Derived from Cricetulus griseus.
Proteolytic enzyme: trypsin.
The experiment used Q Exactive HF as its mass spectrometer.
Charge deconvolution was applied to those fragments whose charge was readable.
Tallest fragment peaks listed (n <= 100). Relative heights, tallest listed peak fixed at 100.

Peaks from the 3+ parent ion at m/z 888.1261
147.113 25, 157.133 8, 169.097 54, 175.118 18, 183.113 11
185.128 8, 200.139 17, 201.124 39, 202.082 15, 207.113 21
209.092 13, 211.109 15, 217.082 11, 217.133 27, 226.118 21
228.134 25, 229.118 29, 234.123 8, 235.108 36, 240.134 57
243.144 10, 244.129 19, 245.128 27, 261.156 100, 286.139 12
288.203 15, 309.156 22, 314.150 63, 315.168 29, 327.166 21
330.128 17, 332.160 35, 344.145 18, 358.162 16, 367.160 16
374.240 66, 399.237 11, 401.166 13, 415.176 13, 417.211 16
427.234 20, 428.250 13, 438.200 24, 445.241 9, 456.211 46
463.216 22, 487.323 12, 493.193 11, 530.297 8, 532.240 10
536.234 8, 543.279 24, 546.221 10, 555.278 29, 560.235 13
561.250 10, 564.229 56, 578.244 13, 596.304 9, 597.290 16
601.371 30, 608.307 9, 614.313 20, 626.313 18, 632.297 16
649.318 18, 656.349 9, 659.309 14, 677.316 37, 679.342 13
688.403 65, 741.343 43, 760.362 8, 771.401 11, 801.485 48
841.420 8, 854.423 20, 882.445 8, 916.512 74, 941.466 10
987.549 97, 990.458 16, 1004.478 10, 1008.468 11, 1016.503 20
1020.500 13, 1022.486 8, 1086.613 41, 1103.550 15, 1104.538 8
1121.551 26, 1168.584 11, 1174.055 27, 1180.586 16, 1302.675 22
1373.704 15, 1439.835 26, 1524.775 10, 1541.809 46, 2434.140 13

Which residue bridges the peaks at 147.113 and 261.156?
Observed 114.043, residue mass 114.043, matched to asparagine (N).

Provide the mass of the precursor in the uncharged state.
With 1.00728 as the proton mass, (m/z − 1.00728) × 3 = 2661.356 Da.

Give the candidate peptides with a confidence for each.
#1 YAIDDVPFSIPAASEVADLSNIINK	very high

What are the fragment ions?
y1 147.113
a2 207.113
b2 235.108
internal-PAA 240.134
y2-H2O 243.144
y2-NH3 244.129
y2 261.156
internal-VAD 286.139
internal-PFS-H2O 314.150
internal-LSN 315.168
internal-PAAS 327.166
internal-DDV 330.128
internal-PFS 332.160
internal-IDD 344.145
y3 374.240
internal-LSNI 428.250
internal-PFSI 445.241
internal-PAASE 456.211
b4 463.216
y4 487.323
internal-PAASEV 555.278
b5-H2O 560.235
b5 578.244
y5 601.371
a6 649.318
b6-H2O 659.309
b6 677.316
y6 688.403
y15++ 771.401
y7 801.485
precursor-NH3+++ 882.445
y8 916.512
y9 987.549
b9-H2O 990.458
b9 1008.468
y10 1086.613
b10-H2O 1103.550
b10 1121.551
y12 1302.675
y15-NH3 1524.775
y15 1541.809